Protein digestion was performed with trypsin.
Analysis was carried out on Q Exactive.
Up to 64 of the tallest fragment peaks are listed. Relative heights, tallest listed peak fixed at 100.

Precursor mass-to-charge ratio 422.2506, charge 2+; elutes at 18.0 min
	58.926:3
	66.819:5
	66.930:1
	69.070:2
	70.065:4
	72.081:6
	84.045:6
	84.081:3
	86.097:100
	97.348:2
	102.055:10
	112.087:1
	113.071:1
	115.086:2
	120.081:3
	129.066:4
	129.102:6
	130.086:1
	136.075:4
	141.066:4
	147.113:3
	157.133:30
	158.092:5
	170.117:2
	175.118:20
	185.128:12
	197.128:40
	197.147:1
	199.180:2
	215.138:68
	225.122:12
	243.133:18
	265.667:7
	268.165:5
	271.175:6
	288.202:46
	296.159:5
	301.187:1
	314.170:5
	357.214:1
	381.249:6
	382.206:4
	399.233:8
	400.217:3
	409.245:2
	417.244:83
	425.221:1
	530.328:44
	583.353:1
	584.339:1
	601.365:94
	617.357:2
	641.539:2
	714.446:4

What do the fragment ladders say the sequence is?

A neutral mass of 842.487 Da follows from the precursor at m/z 422.2506 with charge 2+.

Series: y; read from: C-terminus; start: water plus a proton (19.018):
y1 175.118: +156.100 = R
y2 288.202: +113.084 = L/I
y3 417.244: +129.042 = E
y4 530.328: +113.084 = L/I
y5 601.365: +71.037 = A
y6 714.446: +113.081 = L/I
Whole peptide (MH+) minus the last y ion: 129.05 = E

The b ladder begins at 1.007 (a proton) and is read from the N-terminus:
b2 243.133: +242.126 = a gap (could be E + L/I, or K + N, in either order)
b3 314.170: +71.037 = A

Matched to ELAIELR, 842.486 Da calc. Note that the steps do not separate L from I.

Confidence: 0.98
Marked peaks:
  175.118 y1+
  288.202 y2+
  417.244 y3+
  530.328 y4+
  265.667 y4++
  601.365 y5+
  301.187 y5++
  714.446 y6+
  243.133 b2+
  314.170 b3+
  158.092 y1-NH3+
  271.175 y2-NH3+
  399.233 y3-H2O+
  400.217 y3-NH3+
  583.353 y5-H2O+
  584.339 y5-NH3+
  225.122 b2-H2O+
  296.159 b3-H2O+
  409.245 b4-H2O+
  102.055 a1+
  215.138 a2+
  157.133 internal LA-CO
  185.128 internal LA
  84.045 E-H2O immonium
  86.097 L/I immonium
  112.087 R-NH3 immonium